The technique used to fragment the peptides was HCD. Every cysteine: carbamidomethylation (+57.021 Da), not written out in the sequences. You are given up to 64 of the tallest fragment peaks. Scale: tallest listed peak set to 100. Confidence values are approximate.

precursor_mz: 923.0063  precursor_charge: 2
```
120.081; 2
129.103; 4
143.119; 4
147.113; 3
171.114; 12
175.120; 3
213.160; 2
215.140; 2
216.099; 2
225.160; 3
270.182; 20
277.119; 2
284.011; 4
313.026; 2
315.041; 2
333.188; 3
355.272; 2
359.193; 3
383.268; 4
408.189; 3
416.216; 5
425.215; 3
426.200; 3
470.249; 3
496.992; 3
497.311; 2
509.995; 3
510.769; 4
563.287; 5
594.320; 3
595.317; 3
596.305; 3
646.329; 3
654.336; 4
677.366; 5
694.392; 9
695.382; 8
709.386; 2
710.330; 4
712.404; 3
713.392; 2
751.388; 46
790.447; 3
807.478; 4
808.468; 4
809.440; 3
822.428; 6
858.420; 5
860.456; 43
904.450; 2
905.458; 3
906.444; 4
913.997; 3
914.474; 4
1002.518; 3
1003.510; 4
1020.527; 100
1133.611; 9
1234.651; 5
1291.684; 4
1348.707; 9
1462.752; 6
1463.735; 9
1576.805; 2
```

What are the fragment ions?
175.120 y1 +R; 333.188 y3 +TG; 470.249 y4 +H; 654.336 y6 +PS; 751.388 y7 +P; 822.428 y8 +A; 1020.527 y10 +PT; 510.769 y10^2; 1133.611 y11 +I; 1234.651 y12 +T; 1291.684 y13 +G; 1348.707 y14 +G; 1462.752 y15 +N; 171.114 b2 +AV; 270.182 b3 +V; 383.268 b4 +L; 497.311 b5 +N; 712.404 b8 +GGT; 905.458 y9-H2O; 906.444 y9-NH3; 1002.518 y10-H2O; 1003.510 y10-NH3; 694.392 b8-H2O; 695.382 b8-NH3; 807.478 b9-H2O; 808.468 b9-NH3; 143.119 a2; 355.272 a4; 913.997 precursor-H2O^2; 213.160 int(VL); 215.140 int(TI); 216.099 int(GGT)

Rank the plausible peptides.
AVVLNGGTIPTAPPSHTGR [very strong]

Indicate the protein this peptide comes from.
G-protein coupled receptor family C group 5 member B (GPRC5B, Q9NZH0), residues 382 to 400.